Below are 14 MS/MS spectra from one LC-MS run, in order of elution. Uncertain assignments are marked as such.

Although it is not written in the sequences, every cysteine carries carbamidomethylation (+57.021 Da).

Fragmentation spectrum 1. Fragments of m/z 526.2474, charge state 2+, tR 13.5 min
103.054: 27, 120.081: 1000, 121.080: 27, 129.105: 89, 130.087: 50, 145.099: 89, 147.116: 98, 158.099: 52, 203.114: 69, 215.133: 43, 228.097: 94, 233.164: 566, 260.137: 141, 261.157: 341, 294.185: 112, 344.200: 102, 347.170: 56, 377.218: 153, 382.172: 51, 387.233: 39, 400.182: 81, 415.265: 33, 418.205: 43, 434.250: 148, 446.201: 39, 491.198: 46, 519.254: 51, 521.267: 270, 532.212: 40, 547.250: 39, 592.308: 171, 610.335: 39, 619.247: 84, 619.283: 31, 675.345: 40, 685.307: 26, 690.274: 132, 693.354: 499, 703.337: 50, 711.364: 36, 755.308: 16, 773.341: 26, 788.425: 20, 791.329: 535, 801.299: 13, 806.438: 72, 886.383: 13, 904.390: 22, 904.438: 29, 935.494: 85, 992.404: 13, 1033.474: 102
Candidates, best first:
- FLTASGT[Phospho]FK, 90%
- FLTAS[Phospho]GTFK, 5%
The fragments leave the site open.
Assigned peaks (first sequence):
ion	m/z
Imm-F	120.081
y(1)-NH3	130.087
y(1)	147.116
a(2)	233.164
b(2)	261.157
y(2)	294.185
b(3)-H2O	344.200
y(3)-H3PO4	377.218
y(5)-H3PO4	521.267
y(4)	532.212
y(6)-H3PO4	592.308
y(5)	619.247
y(6)	690.274
y(7)-H3PO4	693.354
y(7)	791.329
y(8)-H3PO4	806.438

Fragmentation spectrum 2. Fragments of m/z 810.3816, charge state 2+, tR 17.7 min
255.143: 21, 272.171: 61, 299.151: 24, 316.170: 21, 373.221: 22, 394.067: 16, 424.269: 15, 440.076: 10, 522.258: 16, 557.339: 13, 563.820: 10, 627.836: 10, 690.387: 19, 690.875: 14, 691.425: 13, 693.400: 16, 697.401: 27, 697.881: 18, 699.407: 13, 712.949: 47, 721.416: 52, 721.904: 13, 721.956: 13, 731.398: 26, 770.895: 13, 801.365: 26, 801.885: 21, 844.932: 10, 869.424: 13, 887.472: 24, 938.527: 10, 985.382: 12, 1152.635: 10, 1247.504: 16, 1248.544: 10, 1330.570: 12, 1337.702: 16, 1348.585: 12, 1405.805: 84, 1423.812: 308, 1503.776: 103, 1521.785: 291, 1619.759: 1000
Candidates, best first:
- ALT[Phospho]RLSS[Phospho]SSALTPR, 30%
- ALT[Phospho]RLS[Phospho]SSSALTPR, 25%
- ALTRLS[Phospho]S[Phospho]SSALTPR, 10%
- ALT[Phospho]RLSSSS[Phospho]ALTPR, 5%
The fragments leave the site open.
Assigned peaks (first sequence):
ion	m/z
y(2)-NH3	255.143
y(2)	272.171
y(3)	373.221
b(4)-H3PO4	424.269
y(5)	557.339
y(7)	731.398
b(12)-H2O	1330.570
b(12)	1348.585
prec	1619.759

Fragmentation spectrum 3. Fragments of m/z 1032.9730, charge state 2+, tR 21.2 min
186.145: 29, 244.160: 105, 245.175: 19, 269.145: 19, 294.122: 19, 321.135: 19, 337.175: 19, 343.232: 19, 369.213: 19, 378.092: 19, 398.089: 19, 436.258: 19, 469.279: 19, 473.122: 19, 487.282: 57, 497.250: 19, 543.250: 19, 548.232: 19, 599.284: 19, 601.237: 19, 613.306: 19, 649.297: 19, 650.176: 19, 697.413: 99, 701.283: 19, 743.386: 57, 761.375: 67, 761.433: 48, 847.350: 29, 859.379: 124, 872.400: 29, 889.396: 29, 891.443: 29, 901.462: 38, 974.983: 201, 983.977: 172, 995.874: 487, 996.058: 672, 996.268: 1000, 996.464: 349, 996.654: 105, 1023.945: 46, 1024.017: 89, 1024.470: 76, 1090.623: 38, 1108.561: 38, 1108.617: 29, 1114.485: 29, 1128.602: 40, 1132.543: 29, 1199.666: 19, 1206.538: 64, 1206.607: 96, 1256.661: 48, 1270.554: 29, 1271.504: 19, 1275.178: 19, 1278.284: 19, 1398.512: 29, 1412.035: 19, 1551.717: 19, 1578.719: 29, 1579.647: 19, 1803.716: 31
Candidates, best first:
- LSSS[Phospho]PHGIPTGSS[Phospho]PIGSVPK, 65%
- LSSS[Phospho]PHGIPTGS[Phospho]SPIGSVPK, 15%
The fragments leave the site open.
Assigned peaks (first sequence):
ion	m/z
y(2)	244.160
y(3)	343.232
y(5)-H2O	469.279
y(5)	487.282
y(7)	697.413
b(8)-H3PO4	761.375
b(8)	859.379
y(17)²⁺	889.396
prec-H3PO4²⁺	983.977
prec-H2O²⁺	1023.945
prec-NH3²⁺	1024.470
b(11)	1114.485
b(13)-H3PO4	1270.554

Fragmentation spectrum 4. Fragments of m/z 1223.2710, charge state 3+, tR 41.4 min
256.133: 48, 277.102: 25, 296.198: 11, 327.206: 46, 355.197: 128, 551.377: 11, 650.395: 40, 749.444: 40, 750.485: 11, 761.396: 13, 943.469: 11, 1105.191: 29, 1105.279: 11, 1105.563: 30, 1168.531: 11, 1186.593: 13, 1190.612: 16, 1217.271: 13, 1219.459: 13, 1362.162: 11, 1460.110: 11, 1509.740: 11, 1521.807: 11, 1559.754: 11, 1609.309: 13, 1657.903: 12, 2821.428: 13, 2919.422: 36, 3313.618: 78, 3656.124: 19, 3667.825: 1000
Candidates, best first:
- SPAVPVVVPVS[Phospho]PSPEVQPAGGDGAPKPQPEEQQQGK, 30%
- SPAVPVVVPVSPS[Phospho]PEVQPAGGDGAPKPQPEEQQQGK, 25%
The fragments leave the site open.
Assigned peaks (first sequence):
ion	m/z
b(3)	256.133
internal-VPV	296.198
a(4)	327.206
b(4)	355.197
b(7)	650.395
y(14)²⁺	761.396
y(8)	943.469
y(23)²⁺	1186.593
prec-H3PO4³⁺	1190.612
prec-H2O³⁺	1217.271
y(26)²⁺	1362.162
y(29)²⁺	1509.740
y(14)	1521.807
y(33)-H3PO4²⁺	1657.903
y(28)-H3PO4	2821.428
y(28)	2919.422
y(32)	3313.618
prec	3667.825

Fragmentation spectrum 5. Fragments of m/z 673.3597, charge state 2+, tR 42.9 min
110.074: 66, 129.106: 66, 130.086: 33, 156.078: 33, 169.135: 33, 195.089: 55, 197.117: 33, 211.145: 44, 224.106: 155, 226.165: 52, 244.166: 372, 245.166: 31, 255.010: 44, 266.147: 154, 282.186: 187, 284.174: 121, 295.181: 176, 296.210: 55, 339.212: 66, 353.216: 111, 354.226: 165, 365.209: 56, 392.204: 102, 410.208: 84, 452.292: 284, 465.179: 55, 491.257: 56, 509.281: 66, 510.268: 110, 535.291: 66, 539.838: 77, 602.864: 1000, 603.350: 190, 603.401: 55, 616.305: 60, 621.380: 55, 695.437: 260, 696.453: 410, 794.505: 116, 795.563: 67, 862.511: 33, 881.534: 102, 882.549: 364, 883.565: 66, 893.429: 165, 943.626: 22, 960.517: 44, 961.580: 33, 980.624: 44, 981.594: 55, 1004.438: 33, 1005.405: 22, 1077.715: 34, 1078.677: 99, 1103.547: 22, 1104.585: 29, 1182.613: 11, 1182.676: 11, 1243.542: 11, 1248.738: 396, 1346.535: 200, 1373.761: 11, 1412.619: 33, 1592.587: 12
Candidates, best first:
- TS[Phospho]PVSVPLAAVPK, 45%
- T[Phospho]SPVSVPLAAVPK, 40%
The fragments leave the site open.
Assigned peaks (first sequence):
ion	m/z
y(1)-NH3	130.086
y(2)	244.166
b(4)	465.179
y(7)	695.437
y(8)	794.505
y(9)	881.534
y(10)	980.624

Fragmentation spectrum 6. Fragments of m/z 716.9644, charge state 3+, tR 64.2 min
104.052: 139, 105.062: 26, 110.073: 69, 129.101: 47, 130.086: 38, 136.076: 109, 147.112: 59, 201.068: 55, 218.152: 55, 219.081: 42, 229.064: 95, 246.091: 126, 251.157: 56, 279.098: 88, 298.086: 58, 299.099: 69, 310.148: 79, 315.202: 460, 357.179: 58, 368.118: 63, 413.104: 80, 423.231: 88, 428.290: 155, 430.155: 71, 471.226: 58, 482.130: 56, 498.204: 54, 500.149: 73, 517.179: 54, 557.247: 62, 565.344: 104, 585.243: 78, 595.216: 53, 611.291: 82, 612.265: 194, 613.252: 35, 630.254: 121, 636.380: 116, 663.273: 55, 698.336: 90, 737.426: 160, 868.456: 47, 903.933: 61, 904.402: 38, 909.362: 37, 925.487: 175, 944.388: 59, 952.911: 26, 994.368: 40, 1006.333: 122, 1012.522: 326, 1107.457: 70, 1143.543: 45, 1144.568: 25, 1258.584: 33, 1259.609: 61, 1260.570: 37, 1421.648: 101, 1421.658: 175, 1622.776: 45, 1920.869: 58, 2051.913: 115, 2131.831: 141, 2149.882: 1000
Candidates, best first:
- MNSDS[Phospho]IYDMSGMTAHLPAK, 55%
- MNS[Phospho]DSIYDMSGMTAHLPAK, 40%
The fragments leave the site open.
Assigned peaks (first sequence):
ion	m/z
Imm-M	104.052
Imm-H	110.073
y(1)-H2O	129.101
y(1)-NH3	130.086
Imm-Y	136.076
y(1)	147.112
internal-MS-H2O	201.068
y(2)	218.152
internal-MS	219.081
b(2)-NH3	229.064
b(2)	246.091
internal-YD	279.098
internal-TAH	310.148
y(3)	315.202
internal-TAHL	423.231
y(4)	428.290
b(5)-H3PO4	517.179
y(5)	565.344
b(6)-H3PO4	630.254
y(6)	636.380
y(7)	737.426
y(8)	868.456
y(9)	925.487
b(18)-H3PO4²⁺	952.911
b(8)	1006.333
y(10)	1012.522
y(11)	1143.543
y(12)	1258.584
y(13)	1421.658

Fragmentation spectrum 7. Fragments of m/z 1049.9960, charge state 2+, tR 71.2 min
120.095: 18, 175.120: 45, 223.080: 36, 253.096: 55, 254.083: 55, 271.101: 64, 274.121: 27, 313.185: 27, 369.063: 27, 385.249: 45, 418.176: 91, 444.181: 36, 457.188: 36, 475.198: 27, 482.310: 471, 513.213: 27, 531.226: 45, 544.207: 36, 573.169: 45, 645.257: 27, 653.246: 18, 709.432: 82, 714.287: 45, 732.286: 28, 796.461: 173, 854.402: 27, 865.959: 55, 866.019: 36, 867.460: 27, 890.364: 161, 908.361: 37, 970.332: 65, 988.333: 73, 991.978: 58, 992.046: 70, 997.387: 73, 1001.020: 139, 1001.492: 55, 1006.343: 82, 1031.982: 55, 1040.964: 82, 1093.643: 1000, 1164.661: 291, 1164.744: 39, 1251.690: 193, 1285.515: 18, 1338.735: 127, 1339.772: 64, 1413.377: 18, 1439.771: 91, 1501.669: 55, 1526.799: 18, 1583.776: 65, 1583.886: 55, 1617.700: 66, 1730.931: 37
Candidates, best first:
- NSS[Phospho]FGSTSSAPSLSNLPPIR, 60%
- NS[Phospho]SFGSTSSAPSLSNLPPIR, 40%
The fragments leave the site open.
Assigned peaks (first sequence):
ion	m/z
y(1)	175.120
b(3)-H3PO4	271.101
y(3)	385.249
b(4)-H3PO4	418.176
b(5)-H3PO4	475.198
y(4)	482.310
b(5)	573.169
y(6)	709.432
y(7)	796.461
y(17)²⁺	865.959
b(10)-H3PO4	908.361
b(10)-H2O	988.333
prec-H3PO4²⁺	1001.020
b(10)	1006.343
y(10)	1093.643
y(11)	1164.661
y(12)	1251.690
b(13)-H2O	1285.515
y(13)	1338.735
y(14)	1439.771
y(15)	1526.799
b(16)	1617.700
y(17)	1730.931

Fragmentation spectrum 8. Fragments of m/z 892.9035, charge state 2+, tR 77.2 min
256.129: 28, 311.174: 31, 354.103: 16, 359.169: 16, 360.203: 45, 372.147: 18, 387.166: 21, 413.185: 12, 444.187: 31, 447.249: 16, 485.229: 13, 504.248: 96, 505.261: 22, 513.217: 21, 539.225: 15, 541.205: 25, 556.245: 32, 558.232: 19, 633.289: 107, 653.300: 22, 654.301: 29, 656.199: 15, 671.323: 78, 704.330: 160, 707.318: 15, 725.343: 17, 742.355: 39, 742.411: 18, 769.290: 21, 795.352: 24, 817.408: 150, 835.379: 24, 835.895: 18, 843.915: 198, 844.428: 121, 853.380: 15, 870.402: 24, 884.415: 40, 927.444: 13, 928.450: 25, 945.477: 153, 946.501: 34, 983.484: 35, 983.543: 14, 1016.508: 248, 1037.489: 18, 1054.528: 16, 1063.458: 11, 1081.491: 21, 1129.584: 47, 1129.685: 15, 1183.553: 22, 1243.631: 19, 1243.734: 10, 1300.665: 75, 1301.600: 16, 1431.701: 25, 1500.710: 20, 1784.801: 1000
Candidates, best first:
- SVS[Phospho]MGNLAQLAEGSGGAR, 60%
- S[Phospho]VSMGNLAQLAEGSGGAR, 40%
The fragments leave the site open.
Assigned peaks (first sequence):
ion	m/z
b(3)-H3PO4	256.129
b(3)	354.103
y(4)	360.203
b(4)-H3PO4	387.166
b(5)-H3PO4	444.187
y(6)	504.248
b(6)-H3PO4	558.232
y(7)	633.289
b(6)	656.199
b(7)-H3PO4	671.323
y(8)	704.330
b(8)-H3PO4	742.355
b(7)	769.290
y(9)	817.408
prec-H3PO4²⁺	843.915
b(9)-H3PO4	870.402
y(10)-H2O	927.444
y(10)-NH3	928.450
y(10)	945.477
b(10)-H3PO4	983.484
y(11)	1016.508
b(11)-H3PO4	1054.528
b(10)-H2O	1063.458
b(10)	1081.491
y(12)	1129.584
b(12)-H3PO4	1183.553
y(13)	1243.631
y(14)	1300.665
y(15)	1431.701
y(16)-H3PO4	1500.710

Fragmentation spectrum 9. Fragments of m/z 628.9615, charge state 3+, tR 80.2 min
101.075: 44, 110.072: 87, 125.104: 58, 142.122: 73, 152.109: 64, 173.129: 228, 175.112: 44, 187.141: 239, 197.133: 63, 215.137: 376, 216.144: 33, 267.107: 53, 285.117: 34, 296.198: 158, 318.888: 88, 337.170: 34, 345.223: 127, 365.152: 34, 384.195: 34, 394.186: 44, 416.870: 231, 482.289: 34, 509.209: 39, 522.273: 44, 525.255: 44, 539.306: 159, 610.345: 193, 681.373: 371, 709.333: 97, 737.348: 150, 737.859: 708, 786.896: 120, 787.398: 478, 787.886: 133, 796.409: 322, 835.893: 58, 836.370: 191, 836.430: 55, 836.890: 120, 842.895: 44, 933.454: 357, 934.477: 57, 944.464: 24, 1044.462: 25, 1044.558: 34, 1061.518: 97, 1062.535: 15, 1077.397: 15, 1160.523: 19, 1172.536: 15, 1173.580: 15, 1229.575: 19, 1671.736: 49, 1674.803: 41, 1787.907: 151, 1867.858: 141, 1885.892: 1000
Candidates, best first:
- LTVGS[Phospho]GTQQHDAAGHGIR, 85%
- LTVGSGT[Phospho]QQHDAAGHGIR, 15%
The fragments leave the site open.
Assigned peaks (first sequence):
ion	m/z
Imm-H	110.072
a(2)	187.141
b(2)	215.137
b(3)-H2O	296.198
y(3)	345.223
y(4)	482.289
internal-QQHD	509.209
y(5)-NH3	522.273
y(5)	539.306
y(6)	610.345
y(7)	681.373
y(15)-H3PO4²⁺	737.348
y(16)-H3PO4²⁺	786.896
y(8)	796.409
y(9)	933.454
y(10)	1061.518
y(11)-NH3	1172.536

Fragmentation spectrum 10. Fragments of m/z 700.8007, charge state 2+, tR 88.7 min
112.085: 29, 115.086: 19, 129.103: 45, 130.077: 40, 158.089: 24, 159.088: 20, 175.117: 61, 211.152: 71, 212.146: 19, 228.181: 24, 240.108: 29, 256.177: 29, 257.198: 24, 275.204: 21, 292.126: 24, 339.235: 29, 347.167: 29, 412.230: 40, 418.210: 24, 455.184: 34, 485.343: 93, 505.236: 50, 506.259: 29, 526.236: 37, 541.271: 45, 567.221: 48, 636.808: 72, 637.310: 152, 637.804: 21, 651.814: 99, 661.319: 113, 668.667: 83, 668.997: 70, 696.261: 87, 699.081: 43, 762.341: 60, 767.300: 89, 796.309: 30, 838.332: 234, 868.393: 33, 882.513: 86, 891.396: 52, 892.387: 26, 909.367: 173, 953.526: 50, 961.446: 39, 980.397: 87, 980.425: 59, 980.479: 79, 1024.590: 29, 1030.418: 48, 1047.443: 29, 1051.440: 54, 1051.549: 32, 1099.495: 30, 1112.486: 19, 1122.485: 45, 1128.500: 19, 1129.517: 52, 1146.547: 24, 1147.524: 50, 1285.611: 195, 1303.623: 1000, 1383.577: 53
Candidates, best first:
- RVSS[Phospho]EAWSAGDR, 60%
- RVS[Phospho]SEAWSAGDR, 30%
The fragments leave the site open.
Assigned peaks (first sequence):
ion	m/z
y(1)	175.117
a(2)	228.181
b(2)	256.177
y(3)	347.167
b(4)-H3PO4	412.230
y(4)	418.210
y(5)	505.236
b(5)-H3PO4	541.271
prec-H3PO4²⁺	651.814
y(8)	891.396
y(10)-H3PO4	1047.443
b(11)-H3PO4	1128.500

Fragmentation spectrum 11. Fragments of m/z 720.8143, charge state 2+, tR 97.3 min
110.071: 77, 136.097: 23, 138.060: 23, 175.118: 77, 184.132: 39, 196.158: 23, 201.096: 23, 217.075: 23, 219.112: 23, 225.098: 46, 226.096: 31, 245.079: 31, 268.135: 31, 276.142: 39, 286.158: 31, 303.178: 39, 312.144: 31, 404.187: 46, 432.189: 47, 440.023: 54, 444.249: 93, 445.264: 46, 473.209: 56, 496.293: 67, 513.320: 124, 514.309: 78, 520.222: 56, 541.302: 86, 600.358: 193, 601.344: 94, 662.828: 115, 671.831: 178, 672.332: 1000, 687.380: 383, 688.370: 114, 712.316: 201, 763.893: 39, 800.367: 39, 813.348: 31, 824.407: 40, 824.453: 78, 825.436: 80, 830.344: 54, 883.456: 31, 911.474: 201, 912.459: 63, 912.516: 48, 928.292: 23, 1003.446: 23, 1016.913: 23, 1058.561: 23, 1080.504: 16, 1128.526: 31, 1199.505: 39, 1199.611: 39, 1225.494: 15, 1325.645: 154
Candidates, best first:
- GSAS[Phospho]FSHSSPLQR, 65%
- GS[Phospho]ASFSHSSPLQR, 30%
The fragments leave the site open.
Assigned peaks (first sequence):
ion	m/z
Imm-H	110.071
y(1)	175.118
y(2)-NH3	286.158
y(2)	303.178
b(5)-H3PO4	432.189
y(4)-NH3	496.293
y(4)	513.320
y(5)	600.358
prec-H3PO4²⁺	671.831
y(6)	687.380
prec-NH3²⁺	712.316
y(7)	824.453
b(9)-H3PO4	830.344
y(8)	911.474
y(9)	1058.561

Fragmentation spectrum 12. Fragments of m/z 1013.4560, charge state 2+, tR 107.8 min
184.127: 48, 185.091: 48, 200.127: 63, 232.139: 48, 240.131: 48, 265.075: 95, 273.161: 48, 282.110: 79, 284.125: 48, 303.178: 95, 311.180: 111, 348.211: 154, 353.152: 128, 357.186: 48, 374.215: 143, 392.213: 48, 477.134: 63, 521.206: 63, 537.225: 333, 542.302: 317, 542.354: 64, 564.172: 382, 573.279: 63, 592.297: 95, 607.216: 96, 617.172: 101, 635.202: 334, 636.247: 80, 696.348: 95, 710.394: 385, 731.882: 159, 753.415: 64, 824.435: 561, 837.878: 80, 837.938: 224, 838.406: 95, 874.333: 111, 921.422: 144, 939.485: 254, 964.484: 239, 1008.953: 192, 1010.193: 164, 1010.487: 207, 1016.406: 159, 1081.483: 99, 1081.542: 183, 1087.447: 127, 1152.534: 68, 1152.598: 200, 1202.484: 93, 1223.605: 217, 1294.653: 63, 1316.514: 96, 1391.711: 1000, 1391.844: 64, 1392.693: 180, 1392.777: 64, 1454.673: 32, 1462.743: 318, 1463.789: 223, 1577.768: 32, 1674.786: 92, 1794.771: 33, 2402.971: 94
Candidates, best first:
- SPS[Phospho]PDAPAAAAADNPAPAAAGR, 90%
- S[Phospho]PSPDAPAAAAADNPAPAAAGR, 5%
The fragments leave the site open.
Assigned peaks (first sequence):
ion	m/z
b(2)	185.091
y(2)	232.139
internal-PDA	284.125
y(3)	303.178
y(4)-NH3	357.186
y(4)	374.215
internal-PS[Phospho]PD	477.134
b(6)-H3PO4	537.225
y(6)	542.302
b(5)	564.172
a(6)	607.216
b(6)	635.202
y(16)²⁺	696.348
y(8)	710.394
y(17)²⁺	731.882
y(9)	824.435
b(9)	874.333
y(20)²⁺	921.422
prec-H3PO4²⁺	964.484
y(11)	1010.487
b(11)	1016.406
y(12)	1081.542
b(12)	1087.447
b(13)	1202.484
y(14)	1223.605
y(15)	1294.653
b(14)	1316.514
y(16)	1391.711
y(17)	1462.743
y(18)	1577.768
b(20)	1794.771

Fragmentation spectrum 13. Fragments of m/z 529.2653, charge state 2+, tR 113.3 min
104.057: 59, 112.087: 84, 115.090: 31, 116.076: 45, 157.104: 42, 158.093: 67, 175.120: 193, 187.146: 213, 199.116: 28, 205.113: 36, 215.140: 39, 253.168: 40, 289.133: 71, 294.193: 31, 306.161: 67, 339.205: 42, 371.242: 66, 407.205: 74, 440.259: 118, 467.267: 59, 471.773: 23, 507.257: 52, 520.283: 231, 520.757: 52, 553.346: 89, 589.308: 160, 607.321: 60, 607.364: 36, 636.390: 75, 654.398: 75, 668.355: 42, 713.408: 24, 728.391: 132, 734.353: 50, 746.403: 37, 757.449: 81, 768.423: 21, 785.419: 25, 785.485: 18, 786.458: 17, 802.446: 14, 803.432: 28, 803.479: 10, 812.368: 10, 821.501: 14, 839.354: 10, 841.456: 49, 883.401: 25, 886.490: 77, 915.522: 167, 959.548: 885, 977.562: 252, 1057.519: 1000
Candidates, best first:
- TLRS[Phospho]LTMR, 95%
Assigned peaks:
ion	m/z
Imm-R-NH3	112.087
y(1)-NH3	158.093
y(1)	175.120
a(2)	187.146
b(2)	215.140
y(2)-NH3	289.133
y(2)	306.161
b(3)	371.242
y(3)	407.205
b(4)-H3PO4	440.259
prec-NH3²⁺	520.757
b(5)-H3PO4	553.346
y(5)-H3PO4	589.308
b(6)-H3PO4	654.398
b(6)-H2O	734.353

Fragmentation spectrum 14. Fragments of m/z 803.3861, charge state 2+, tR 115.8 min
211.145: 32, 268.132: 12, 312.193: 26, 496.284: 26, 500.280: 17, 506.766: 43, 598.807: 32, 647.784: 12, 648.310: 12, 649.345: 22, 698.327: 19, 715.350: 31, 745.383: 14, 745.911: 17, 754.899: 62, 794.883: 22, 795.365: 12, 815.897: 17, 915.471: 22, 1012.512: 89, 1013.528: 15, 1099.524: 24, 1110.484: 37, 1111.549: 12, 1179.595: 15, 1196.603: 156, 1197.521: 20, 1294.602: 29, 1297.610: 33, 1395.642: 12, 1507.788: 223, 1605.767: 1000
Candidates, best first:
- LPTPSPSLSQQQS[Phospho]R, 50%
- LPTPSPSLS[Phospho]QQQSR, 30%
- LPTPSPS[Phospho]LSQQQSR, 10%
The fragments leave the site open.
Assigned peaks (first sequence):
ion	m/z
b(2)	211.145
b(3)	312.193
b(5)	496.284
y(9)-H3PO4²⁺	506.766
y(11)-H3PO4²⁺	598.807
y(11)²⁺	647.784
y(12)²⁺	698.327
y(6)-H3PO4	715.350
prec-NH3²⁺	794.883
y(8)-H3PO4	915.471
y(9)-H3PO4	1012.512
y(9)	1110.484
y(11)-H3PO4	1196.603
y(10)	1197.521
y(11)	1294.602
y(12)	1395.642
prec	1605.767

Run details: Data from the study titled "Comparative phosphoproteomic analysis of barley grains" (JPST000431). The study asks how abscisic acid signalling through protein phosphorylation changes during after-ripening, when barley seed dormancy is lost. Phosphoproteomes of embryos from barley grains were compared. The sample: organism: Hordeum vulgare; material: seed embryo; extract: phosphopeptide enrichment (HAMMOC). The digesting enzyme was trypsin. The instrument was TripleTOF 5600.